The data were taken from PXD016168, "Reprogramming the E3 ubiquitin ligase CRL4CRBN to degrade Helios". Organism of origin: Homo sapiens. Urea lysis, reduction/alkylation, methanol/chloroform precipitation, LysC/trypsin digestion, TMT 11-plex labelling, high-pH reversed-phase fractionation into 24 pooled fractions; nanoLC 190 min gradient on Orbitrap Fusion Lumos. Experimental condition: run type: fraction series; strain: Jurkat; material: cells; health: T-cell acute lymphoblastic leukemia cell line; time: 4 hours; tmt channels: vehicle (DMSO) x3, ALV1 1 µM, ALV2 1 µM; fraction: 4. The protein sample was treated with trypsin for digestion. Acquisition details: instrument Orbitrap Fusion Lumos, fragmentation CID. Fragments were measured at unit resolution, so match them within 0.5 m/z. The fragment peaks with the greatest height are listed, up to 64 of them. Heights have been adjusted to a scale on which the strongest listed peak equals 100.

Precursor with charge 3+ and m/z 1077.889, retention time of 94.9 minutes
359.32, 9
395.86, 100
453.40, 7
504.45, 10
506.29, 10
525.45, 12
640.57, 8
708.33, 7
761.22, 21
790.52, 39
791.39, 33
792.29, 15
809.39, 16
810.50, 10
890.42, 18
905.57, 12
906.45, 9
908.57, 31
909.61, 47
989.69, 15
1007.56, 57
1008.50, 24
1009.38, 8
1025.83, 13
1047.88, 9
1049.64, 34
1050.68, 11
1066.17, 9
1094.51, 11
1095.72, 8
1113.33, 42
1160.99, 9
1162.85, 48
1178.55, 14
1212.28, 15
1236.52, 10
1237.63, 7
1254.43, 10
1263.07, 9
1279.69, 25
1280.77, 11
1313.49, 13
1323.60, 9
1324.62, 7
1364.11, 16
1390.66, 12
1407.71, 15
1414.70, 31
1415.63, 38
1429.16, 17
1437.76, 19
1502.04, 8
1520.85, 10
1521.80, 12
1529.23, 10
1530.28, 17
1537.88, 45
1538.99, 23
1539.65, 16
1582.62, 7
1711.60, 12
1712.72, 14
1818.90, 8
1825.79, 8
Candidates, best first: {"[+229.1629]-EFTTTVVSC[+57.0215]C[+57.0215]PAELQTEGSN[+0.9840]GK[+229.1629]K[+229.1629]": "high"}
Modifications: a TMT 6/10/11-plex tag on the N-terminus, carbamidomethylation on C9, carbamidomethylation on C10, deamidation on N20, a TMT 6/10/11-plex tag on K22 and a TMT 6/10/11-plex tag on K23
Formula: C129[13C]12H230N31[15N]3O47S2
Calculated mass: 3230.6408 Da
Bonds covered: 18 of 22
Precursor neutral mass: 3230.645 Da
Order not shown by the fragments: E1-F2, P11-A12, G18-S19, G21-K22
Matched peaks: b1 or y1-NH3 359.32 | y3++ 395.86 | y4++ 453.40 | b7++ 504.45 | b2 506.29 | y6++ 525.45 | y8++ 640.57 | b4 708.33 | y10++ 761.22 | y3 790.52 | b5 809.39 | b5 M+1 810.50 | b6-H2O 890.42 | y4 905.57 | b6 908.57 | y13++ 909.61 | y14++ 989.69 | b7 1007.56 | b7 M+1 1008.50 | y6 1049.64 | y6 M+1 1050.68 | b8 1094.51 | y16++ 1113.33 | y17++ 1162.85 | y7 1178.55 | y18++ 1212.28 | b9-H2O 1236.52 | b9-H2O M+1 1237.63 | y19++ 1263.07 | y8 1279.69 | y8 M+1 1280.77 | y20++ 1313.49 | y21++ 1364.11 | y9 1407.71 | b10 1414.70 | b22++ 1429.16 | y10 1520.85 | y10 M+1 1521.80 | b12 1582.62